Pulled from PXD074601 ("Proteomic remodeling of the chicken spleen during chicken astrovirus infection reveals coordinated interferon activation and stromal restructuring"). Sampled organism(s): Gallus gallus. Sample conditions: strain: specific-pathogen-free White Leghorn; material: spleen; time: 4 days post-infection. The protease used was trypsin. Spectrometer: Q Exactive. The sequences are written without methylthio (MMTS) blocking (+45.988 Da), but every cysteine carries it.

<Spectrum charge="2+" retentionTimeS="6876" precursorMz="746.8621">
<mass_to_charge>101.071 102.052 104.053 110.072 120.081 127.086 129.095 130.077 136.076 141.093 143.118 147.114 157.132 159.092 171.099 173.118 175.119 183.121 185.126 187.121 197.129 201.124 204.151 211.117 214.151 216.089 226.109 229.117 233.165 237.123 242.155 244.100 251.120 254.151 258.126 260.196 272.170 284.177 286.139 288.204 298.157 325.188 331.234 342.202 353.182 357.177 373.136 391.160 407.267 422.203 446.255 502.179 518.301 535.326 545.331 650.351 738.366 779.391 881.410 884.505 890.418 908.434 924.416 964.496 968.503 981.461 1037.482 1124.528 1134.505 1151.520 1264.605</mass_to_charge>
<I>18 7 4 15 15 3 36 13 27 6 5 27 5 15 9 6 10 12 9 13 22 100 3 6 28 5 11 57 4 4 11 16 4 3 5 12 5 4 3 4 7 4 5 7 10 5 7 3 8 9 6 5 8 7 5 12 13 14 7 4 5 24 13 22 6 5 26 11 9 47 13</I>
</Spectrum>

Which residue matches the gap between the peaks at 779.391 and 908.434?
The distance between the peaks is 129.043, which fits the residue mass of glutamate (E), 129.043.

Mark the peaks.
Imm-Q = 101.071, Imm-F = 120.081, y1 = 147.114, a2 = 201.124, b2 = 229.117, y2 = 260.196, b3 = 342.202, internal INE = 357.177, internal NEE = 373.136, internal DQF = 391.160, y3 = 407.267, internal NEEE = 502.179, y4-NH3 = 518.301, y4 = 535.326, y5 = 650.351, y6 = 779.391, y7-H2O = 890.418, y7 = 908.434, y8 = 1037.482, y9-NH3 = 1134.505, y9 = 1151.520, y10 = 1264.605

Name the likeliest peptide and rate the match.
DIINEEEDQFLK
Certainty: firm, 99%
Looks chimeric with: QIQSLTCEVDALK (2+), giving y3 = 331.234, y5 = 545.331, y8 = 924.416, y10 = 1124.528